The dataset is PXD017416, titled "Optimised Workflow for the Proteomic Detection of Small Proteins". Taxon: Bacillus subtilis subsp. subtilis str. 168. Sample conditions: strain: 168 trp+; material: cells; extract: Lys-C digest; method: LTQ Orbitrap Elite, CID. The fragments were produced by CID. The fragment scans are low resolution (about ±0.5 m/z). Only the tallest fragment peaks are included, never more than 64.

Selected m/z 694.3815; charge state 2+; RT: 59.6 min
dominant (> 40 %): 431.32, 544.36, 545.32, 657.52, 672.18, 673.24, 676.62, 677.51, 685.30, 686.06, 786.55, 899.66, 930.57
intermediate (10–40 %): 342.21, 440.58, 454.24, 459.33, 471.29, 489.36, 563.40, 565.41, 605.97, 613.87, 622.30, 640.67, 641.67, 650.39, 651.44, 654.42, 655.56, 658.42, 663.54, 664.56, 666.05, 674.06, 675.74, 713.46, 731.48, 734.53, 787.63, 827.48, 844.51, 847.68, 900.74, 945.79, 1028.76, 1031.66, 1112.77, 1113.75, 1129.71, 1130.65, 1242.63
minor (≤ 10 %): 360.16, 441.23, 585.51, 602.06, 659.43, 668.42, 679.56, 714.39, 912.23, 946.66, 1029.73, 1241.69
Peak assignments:
y3 +RQK 431.32
y4 +L 544.36
y5 +L 657.52
y6 +E 786.55
y7 +L 899.66
y8 +E 1028.76
y9 +T 1129.71
y9^2 565.41
b3 +(+57.02)-SNT 360.16
b4 +E 489.36
b6 +LE 731.48
b7 +L 844.51
b9 +LR 1113.75
b10 +Q 1241.69
b3-H2O 342.21
b4-H2O 471.29
b6-H2O 713.46
b7-NH3 827.48
prec-H2O^2 685.30
y5 isotope 658.42
y6 isotope 787.63
y7 isotope 900.74
y8 isotope 1029.73
y9 isotope 1130.65
Candidate: (+57.02)-SNTELELLRQK
Chance of being right: 65%
Competing matches: none of these (35%)